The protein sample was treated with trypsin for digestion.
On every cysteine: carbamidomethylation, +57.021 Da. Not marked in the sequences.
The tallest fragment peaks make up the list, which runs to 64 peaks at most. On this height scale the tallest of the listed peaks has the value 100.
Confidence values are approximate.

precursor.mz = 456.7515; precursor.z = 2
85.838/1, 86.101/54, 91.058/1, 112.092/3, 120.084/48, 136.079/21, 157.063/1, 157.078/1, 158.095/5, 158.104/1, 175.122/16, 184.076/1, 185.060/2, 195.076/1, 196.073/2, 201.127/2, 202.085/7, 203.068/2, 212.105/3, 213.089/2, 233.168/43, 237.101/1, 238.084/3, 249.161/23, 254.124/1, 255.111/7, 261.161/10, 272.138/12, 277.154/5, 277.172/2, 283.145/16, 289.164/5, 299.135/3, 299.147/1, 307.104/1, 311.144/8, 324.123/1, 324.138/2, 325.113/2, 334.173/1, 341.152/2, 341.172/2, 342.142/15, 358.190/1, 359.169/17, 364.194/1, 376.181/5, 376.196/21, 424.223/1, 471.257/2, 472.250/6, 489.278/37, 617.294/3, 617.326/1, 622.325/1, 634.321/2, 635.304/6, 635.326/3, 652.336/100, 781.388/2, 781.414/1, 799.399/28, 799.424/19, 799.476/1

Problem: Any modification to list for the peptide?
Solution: No modification to report.

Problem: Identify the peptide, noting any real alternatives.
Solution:
1) IFYISNR (firm, 99%)

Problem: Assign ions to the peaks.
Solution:
158.095 y1-NH3
175.122 y1
233.168 a2
249.161 YI-CO internal
261.161 b2
272.138 y2-NH3
277.154 YI internal
289.164 y2
358.190 y3-H2O
359.169 y3-NH3
376.196 y3
424.223 b3
472.250 y4-NH3
489.278 y4
634.321 y5-H2O
635.304 y5-NH3
652.336 y5
781.388 y6-H2O
799.399 y6

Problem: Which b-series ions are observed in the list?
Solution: b2 and b3.